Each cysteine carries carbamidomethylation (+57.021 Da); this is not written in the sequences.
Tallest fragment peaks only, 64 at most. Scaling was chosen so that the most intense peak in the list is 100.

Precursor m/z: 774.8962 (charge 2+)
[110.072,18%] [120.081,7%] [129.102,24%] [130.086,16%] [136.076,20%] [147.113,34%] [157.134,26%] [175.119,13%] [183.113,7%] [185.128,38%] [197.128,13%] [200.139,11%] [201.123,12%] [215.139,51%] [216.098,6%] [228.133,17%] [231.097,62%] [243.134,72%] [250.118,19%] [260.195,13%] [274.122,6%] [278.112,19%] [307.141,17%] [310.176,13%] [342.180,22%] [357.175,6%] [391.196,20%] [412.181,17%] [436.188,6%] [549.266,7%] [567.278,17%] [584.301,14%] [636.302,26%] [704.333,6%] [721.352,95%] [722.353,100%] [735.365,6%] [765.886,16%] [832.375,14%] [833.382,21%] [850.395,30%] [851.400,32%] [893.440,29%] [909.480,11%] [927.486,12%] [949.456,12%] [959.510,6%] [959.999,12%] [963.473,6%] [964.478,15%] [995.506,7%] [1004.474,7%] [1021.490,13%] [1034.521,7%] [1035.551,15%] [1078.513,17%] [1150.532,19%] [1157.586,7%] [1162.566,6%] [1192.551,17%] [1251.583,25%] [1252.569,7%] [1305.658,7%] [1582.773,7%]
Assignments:
185.13: b(2)
147.11: y(1)
893.44: y(8)
157.13: a(2)
636.30: y(5)
1251.58: y(11)
129.10: y(1)-H2O
1150.53: y(10)
307.14: y(2)
130.09: y(1)-NH3
765.89: precursor-H2O^2+
1021.49: y(9)
1004.47: y(9)-NH3
549.27: y(4)
735.37: y(6)
436.19: y(3)
ID: ALLTEQGTVSLECK, probability 0.90
Chemical formula: C65H113N17O24S; Monoisotopic mass: 1547.7865 Da; Mass error: -5.6 ppm; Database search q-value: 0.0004; Source protein: Myosin light chain kinase, smooth muscle (PSYICH_LOCUS3362, A0A9P0G9M1); Protein positions: 173-186; Organism: Psylliodes chrysocephalus; Measured neutral mass: 1547.778 Da
Likely interfering peptide: IELNNLEPGQEYK (2+), giving b(2) 243.13, y(2) 310.18, y(4) 567.28, b(5) 584.30, y(6) 721.35, y(7) 850.40, y(8) 963.47

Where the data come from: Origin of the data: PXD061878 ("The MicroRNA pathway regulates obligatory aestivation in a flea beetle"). The sample was obtained from Psylliodes chrysocephalus. The peptides come from proteins digested with trypsin. Precursors were fragmented using HCD; instrument: Q Exactive.